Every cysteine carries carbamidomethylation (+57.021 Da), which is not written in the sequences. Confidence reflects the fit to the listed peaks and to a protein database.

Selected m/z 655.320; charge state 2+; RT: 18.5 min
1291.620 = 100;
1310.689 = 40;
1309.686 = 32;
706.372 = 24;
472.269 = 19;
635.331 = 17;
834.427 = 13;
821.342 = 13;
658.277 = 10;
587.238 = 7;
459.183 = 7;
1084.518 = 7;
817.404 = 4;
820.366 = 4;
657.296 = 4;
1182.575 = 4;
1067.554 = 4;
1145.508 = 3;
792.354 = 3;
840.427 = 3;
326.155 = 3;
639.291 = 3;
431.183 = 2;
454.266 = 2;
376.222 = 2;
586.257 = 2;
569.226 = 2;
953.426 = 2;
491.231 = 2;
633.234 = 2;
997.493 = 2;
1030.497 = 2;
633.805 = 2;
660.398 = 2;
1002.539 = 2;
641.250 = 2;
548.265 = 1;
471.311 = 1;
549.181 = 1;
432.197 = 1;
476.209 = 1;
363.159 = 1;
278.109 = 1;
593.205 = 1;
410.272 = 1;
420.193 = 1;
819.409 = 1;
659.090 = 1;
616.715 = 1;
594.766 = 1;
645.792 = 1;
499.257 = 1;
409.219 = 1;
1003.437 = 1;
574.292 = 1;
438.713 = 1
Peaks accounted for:
ion	m/z
y6	706.372
y4	472.269
y5	635.331
y7	834.427
b7-NH3	821.342
b6-NH3	658.277
b5-NH3	587.238
b4-NH3	459.183
y9	1084.518
y7-NH3	817.404
b7-H2O	820.366
b6-H2O	657.296
b10-H2O	1145.508
y4-H2O	454.266
b5-H2O	586.257
y8	997.493
b9-H2O	1030.497
b4	476.209
y8(2+)	499.257
Possible sequences:
1. QPSYQAYPLDK (99%)
PTMs: none | Calculated mass: 1308.6350 Da | Backbone bonds with an ion: 6 of 10 | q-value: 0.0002 | Organism: Periconia digitata | Observed mass: 1308.625 Da

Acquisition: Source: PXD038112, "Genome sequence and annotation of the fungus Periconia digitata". Sample organism: Periconia digitata. Conditions of this sample: strain: Y3 (CNCM I-4278); material: mycelium. Enzymatic digestion was performed using trypsin. For these measurements the instrument was timsTOF Pro.